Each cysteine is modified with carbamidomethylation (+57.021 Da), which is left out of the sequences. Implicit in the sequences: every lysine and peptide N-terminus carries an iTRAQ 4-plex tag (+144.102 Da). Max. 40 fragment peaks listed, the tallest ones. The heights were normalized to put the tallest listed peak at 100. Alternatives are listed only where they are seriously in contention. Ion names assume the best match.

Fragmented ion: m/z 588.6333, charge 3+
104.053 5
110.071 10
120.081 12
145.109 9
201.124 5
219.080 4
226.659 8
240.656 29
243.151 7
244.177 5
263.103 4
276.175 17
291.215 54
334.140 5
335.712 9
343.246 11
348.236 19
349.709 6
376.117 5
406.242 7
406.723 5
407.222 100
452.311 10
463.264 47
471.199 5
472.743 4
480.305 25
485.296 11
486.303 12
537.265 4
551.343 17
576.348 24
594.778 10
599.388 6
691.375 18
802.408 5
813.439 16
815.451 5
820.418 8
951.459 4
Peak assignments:
291.215 y1+ +K
406.242 y2+ +D
463.264 y3+ +G
576.348 y4+ +L
691.375 y5+ +D
820.418 y6+ +E
951.459 y7+ +M
244.177 b1+ +V
343.246 b2+ +V
480.305 b3+ +H
240.656 b3++
551.343 b4+ +A
276.175 b4++
349.709 b5++ +F
813.439 b6+ +D
407.222 b6++
472.743 b7++ +M
537.265 b8++ +E
594.778 b9++ +D
802.408 y6-H2O+
452.311 a3+
263.103 FD internal
334.140 AFD internal
376.117 DME internal
471.199 HAFD internal
104.053 Imm-M
110.071 Imm-H
120.081 Imm-F
145.109 whole tag
Possible identities:
- VVHAFDMEDLGDK 99%
PTMs: only the fixed ones; Calculated monoisotopic mass: 1762.8804 Da; Intensity explained: 84%; Bonds covered: 12 of 12; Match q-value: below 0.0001; From protein: CDGSH iron-sulfur domain-containing protein 1 (Cisd1, Q91WS0); Taxon: Mus musculus; Measured neutral mass: 1762.878 Da

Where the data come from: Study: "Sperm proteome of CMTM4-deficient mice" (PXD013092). Derived from Mus musculus. The sample: material: sperm; itraq mix: Cmtm4 knockout and wild type. The digesting enzyme was trypsin. The mass spectrometer used for acquisition was Q Exactive.